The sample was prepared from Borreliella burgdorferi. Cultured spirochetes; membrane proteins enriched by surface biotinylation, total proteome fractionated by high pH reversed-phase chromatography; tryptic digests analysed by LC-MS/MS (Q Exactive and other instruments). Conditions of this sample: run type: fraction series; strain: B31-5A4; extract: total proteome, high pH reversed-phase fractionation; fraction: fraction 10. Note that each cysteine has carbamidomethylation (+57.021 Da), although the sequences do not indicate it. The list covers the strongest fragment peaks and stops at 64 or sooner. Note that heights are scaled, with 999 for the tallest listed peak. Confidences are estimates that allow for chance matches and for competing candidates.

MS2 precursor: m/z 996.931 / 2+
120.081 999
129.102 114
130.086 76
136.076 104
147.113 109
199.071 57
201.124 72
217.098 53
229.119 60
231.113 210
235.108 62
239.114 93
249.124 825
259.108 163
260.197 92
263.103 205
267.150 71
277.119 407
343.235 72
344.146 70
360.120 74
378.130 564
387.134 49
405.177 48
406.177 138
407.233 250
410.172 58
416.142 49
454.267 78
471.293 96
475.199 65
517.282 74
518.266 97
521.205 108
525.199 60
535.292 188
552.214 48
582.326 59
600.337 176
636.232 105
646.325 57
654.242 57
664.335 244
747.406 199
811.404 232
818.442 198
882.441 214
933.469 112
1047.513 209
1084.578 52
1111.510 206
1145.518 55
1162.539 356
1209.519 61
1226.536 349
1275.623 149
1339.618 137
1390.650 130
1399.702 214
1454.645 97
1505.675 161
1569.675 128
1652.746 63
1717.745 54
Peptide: EFFDDLDNDAFEQM[+15.9949]IK (99%)
Intensity explained: 87%
Bonds covered: 13 of 15
Peaks accounted for: 120.08 [Imm-F], 129.10 [y1-H2O], 130.09 [y1-NH3], 147.11 [y1], 201.12 [internal DL-CO], 229.12 [internal DL], 235.11 [internal FD-CO], 249.12 [a2], 259.11 [b2-H2O], 260.20 [y2], 263.10 [internal FD], 277.12 [b2], 343.24 [y3-CH4SO], 344.15 [internal DDL], 378.13 [internal FDD], 405.18 [internal FEQ], 406.18 [b3-H2O], 407.23 [y3], 410.17 [internal FFD], 416.14 [internal DNDA], 471.29 [y4-CH4SO], 517.28 [y4-H2O], 518.27 [y4-NH3], 521.21 [b4-H2O], 525.20 [internal FFDD], 535.29 [y4], 552.21 [internal FEQM[+15.9949]], 600.34 [y5-CH4SO], 636.23 [b5-H2O], 646.33 [y5-H2O], 654.24 [b5], 664.34 [y5], 747.41 [y6-CH4SO], 811.40 [y6], 818.44 [y7-CH4SO], 882.44 [y7], 933.47 [y8-CH4SO], 1047.51 [y9-CH4SO], 1111.51 [y9], 1162.54 [y10-CH4SO], 1209.52 [y10-NH3], 1226.54 [y10], 1275.62 [y11-CH4SO], 1339.62 [y11], 1390.65 [y12-CH4SO], 1454.65 [y12], 1505.68 [y13-CH4SO], 1569.68 [y13], 1652.75 [y14-CH4SO]